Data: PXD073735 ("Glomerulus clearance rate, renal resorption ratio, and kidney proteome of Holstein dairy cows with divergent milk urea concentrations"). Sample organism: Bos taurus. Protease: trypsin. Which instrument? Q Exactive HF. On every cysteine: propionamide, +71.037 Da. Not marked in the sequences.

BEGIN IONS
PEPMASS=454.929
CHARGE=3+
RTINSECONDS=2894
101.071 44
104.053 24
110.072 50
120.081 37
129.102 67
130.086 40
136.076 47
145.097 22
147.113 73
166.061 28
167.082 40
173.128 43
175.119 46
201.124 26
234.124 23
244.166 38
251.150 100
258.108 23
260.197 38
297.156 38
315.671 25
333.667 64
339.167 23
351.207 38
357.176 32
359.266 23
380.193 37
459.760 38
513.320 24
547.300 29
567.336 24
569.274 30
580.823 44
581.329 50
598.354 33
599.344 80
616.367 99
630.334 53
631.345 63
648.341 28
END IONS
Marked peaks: 101.071 is immonium Q, 110.072 is immonium H, 129.102 is y(1)-18, 130.086 is y(1)-17, 147.113 is y(1), 251.150 is b(2), 260.197 is y(2), 297.156 is int PAQ, 315.671 is b(6)-18^2+, 339.167 is int VQE-18, 357.176 is int VQE, 359.266 is y(3), 547.300 is b(5), 598.354 is y(5)-18, 599.344 is y(5)-17, 616.367 is y(5), 630.334 is b(6)-18, 648.341 is b(6)
Best match: LHPAQTVQEVLK [0.99]
Calculated mass: 1361.7667 Da; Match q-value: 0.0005; Neutral mass: 1361.765 Da